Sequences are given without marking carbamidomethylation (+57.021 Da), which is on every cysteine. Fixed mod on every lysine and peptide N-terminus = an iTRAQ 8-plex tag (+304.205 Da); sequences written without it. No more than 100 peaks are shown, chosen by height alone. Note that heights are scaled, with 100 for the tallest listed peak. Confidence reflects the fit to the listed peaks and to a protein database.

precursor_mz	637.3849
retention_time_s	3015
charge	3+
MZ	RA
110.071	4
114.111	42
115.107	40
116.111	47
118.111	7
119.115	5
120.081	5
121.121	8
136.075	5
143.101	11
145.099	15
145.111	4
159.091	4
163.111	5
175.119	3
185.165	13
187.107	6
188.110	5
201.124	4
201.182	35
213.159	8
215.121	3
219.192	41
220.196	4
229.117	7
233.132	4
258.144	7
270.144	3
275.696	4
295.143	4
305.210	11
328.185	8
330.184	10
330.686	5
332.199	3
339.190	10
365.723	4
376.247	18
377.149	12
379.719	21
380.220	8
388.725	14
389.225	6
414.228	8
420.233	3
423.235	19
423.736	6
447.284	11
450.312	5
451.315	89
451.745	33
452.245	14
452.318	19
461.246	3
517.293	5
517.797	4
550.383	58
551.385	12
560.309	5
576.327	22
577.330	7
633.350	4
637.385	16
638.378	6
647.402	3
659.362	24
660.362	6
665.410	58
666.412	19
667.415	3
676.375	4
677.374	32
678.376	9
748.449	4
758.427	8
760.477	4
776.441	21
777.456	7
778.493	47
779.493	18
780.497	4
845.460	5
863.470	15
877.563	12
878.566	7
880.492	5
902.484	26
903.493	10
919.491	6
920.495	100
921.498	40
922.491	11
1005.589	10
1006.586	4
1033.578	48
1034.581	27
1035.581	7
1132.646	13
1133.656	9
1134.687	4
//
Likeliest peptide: AAETVSGLVLDVK (99%)
PTMs: only the fixed ones; Formula: C71[13C]14H148N20[15N]2O26; Calculated monoisotopic mass: 1909.1346 Da; Measured neutral mass: 1909.133 Da; Residues the ladder does not order: none
What each peak is: {"451.315": "y1+", "550.383": "y2+", "275.696": "y2++", "665.410": "y3+", "778.493": "y4+", "877.563": "y5+", "1134.687": "y8+", "376.247": "b1+", "447.284": "b2+", "576.327": "b3+", "677.374": "b4+", "776.441": "b5+", "863.470": "b6+", "920.495": "b7+", "1033.578": "b8+", "1132.646": "b9+", "647.402": "y3-H2O+", "760.477": "y4-H2O+", "659.362": "b4-H2O+", "758.427": "b5-H2O+", "845.460": "b6-H2O+", "902.484": "b7-H2O+", "748.449": "a5+", "1005.589": "a8+", "637.385": "precursor+++", "185.165": "internal-LV-CO", "187.107": "internal-VS", "201.124": "internal-TV", "213.159": "internal-LV", "229.117": "internal-LD", "258.144": "internal-SGL", "328.185": "internal-VLD", "305.210": "whole tag", "114.111": "reporter ion", "115.107": "reporter ion", "116.111": "reporter ion", "118.111": "reporter ion", "119.115": "reporter ion", "121.121": "reporter ion", "452.318": "y1+ M+1", "551.385": "y2+ M+1", "577.330": "b3+ M+1", "660.362": "b4-H2O+ M+1", "666.412": "y3+ M+1", "667.415": "y3+ M+2", "678.376": "b4+ M+1", "779.493": "y4+ M+1", "780.497": "y4+ M+2", "878.566": "y5+ M+1", "903.493": "b7-H2O+ M+1", "921.498": "b7+ M+1", "1006.586": "a8+ M+1", "1034.581": "b8+ M+1", "1035.581": "b8+ M+2", "1133.656": "b9+ M+1"}

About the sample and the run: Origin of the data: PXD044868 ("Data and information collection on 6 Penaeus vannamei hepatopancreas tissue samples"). Species sampled: Penaeus vannamei. Sample details: material: hepatopancreas; treatment: white spot syndrome virus infection; time: 12 h post infection. The sample was digested using trypsin. Spectra were acquired on Q Exactive HF.